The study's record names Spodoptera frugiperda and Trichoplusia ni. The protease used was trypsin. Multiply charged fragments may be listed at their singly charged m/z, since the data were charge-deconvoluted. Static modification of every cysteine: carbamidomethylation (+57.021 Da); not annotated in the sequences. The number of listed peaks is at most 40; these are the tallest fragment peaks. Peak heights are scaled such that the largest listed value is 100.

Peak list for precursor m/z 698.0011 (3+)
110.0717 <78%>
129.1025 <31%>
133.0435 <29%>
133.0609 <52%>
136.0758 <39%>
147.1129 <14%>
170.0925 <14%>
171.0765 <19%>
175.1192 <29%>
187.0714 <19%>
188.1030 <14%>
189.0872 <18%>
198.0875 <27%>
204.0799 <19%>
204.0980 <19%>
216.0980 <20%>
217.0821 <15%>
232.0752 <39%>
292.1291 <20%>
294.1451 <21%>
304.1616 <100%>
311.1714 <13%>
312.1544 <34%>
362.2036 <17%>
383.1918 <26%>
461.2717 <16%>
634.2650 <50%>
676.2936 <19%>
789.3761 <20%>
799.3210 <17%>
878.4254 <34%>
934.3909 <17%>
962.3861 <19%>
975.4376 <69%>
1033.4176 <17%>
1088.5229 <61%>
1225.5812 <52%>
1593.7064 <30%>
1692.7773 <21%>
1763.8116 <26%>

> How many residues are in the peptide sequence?
Residues: 18.

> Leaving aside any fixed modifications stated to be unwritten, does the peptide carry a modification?
None to report.

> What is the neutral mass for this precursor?
Taking the proton mass 1.00728 off the m/z and then multiplying by 3 gives 2090.981 Da.

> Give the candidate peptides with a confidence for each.
1) QSLAVACHHLGEIEQDER (99%)

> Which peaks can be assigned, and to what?
  110.07 H immonium
  133.04 C(cam) immonium
  175.12 y1+
  187.07 int GE
  188.10 a2+
  198.09 b2-H2O+
  204.08 int AC-CO
  216.10 b2+
  232.08 int AC
  304.16 y2+
  311.17 b3-H2O+
  312.15 b3-NH3+
  383.19 b4-NH3+
  676.29 y5+
  789.38 y6+
  975.44 y8+
  1088.52 y9+
  1225.58 y10+
  1593.71 y13+
  1692.78 y14+
  1763.81 y15+

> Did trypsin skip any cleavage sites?
No.

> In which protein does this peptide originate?
DNA primase large subunit (SFRICE_007768, A0A2H1WHY5, Spodoptera frugiperda), residues 236 to 253 (other genes whose proteins hold it: 1).

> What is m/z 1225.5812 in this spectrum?
It is y10+ at m/z 1225.5812: the last 10 residues (HLGEIEQDER), charge 1+.

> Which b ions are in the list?
b2.